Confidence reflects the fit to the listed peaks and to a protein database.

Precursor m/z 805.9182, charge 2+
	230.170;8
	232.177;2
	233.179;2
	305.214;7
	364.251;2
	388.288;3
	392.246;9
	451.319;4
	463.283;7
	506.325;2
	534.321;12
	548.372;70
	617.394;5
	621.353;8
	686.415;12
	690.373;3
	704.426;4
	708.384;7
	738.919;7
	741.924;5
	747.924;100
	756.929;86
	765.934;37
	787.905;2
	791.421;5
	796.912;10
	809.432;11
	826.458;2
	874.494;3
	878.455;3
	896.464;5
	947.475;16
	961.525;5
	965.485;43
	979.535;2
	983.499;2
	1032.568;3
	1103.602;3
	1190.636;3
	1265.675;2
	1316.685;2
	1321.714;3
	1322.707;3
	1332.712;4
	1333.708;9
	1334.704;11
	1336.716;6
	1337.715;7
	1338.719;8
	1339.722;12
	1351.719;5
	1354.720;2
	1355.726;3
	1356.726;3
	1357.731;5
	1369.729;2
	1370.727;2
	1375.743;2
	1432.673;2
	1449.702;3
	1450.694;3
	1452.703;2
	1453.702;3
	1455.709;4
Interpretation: [+304.2071]-SAASSTSS[+79.9663]PK[+304.2071]
Match probability: 0.99
Modifications: a TMTpro tag on the N-terminus, phosphorylation on S8 and a TMTpro tag on K10
Molecular formula: C52[13C]14H114N13[15N]4O26P
Precursor error: +0.5 ppm
Matched intensity: 48%
Cleavages seen: 9 of 9
Protein's organism: Homo sapiens
Precursor neutral mass: 1609.822 Da
Cleavage: one end was not made by the enzyme
Fragment matches: prec-H3PO4(2+) = 756.93, y2 = 548.37, b8-H3PO4 = 965.49, b3 = 534.32, b6 = 809.43, prec-H2O(2+) = 796.91, b1 = 392.25, b4 = 621.35, b2 = 463.28, cleaved tag = 305.21, b5 = 708.38, b7 = 896.46, y3-H3PO4 = 617.39, b6-H2O = 791.42, y1 = 451.32, y4-H3PO4 = 704.43, b7-H2O = 878.46, b5-H2O = 690.37, a1 = 364.25, a3 = 506.33, y7-H3PO4 = 979.54

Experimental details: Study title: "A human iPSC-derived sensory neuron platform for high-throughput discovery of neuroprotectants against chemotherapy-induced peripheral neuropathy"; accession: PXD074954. Origin (species): Homo sapiens. Enzymatic digestion was performed using trypsin. Mass spectrometer: Orbitrap Ascend. Fragmentation method: HCD.